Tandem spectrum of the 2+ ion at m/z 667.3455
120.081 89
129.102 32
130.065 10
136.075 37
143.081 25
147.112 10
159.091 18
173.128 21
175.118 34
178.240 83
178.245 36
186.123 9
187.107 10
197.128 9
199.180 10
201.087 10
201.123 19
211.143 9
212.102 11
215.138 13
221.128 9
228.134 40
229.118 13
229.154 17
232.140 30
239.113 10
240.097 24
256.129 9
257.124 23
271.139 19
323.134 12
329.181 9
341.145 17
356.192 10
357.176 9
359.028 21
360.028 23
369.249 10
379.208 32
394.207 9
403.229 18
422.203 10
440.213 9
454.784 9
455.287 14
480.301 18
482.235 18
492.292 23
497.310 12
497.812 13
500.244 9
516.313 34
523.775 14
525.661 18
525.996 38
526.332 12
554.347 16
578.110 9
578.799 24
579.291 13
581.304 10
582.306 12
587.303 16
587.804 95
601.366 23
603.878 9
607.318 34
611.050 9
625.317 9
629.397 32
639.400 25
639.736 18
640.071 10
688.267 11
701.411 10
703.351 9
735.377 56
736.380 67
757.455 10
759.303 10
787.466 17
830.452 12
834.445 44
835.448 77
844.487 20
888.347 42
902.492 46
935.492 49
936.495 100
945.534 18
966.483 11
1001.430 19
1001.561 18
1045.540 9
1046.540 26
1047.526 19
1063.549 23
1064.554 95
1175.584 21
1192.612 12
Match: [Carbamyl]-VQQTVQDLFGR
Estimated confidence: 90%
Lower-ranked matches: none in contention
Elemental formula: C57H92N18O19 | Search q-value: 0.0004 | From protein: Stress-70 protein, mitochondrial (HSPA9, P38646) | Residues: 395-405 | Organism: Homo sapiens | Order not fixed by the main ion series: none
Fragment ions: 175.12 = y1 | 232.14 = y2 | 379.21 = y3 | 492.29 = y4 | 607.32 = y5 | 735.38 = y6 | 834.45 = y7 | 935.49 = y8 | 1063.55 = y9 | 143.08 = b1 | 271.14 = b2 | 500.24 = b4 | 1045.54 = y9-H2O | 587.30 = y10-H2O++ | 482.24 = b4-H2O | 581.30 = b5-H2O | 329.18 = int(QTV) | 357.18 = int(QDL) | 120.08 = immonium F

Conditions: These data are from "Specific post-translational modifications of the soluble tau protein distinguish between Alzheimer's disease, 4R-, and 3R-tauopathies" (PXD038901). Species of origin: Homo sapiens. Experimental condition: material: post mortem brain cortex. Protease: trypsin. Which instrument and fragmentation? Orbitrap Fusion Lumos and HCD.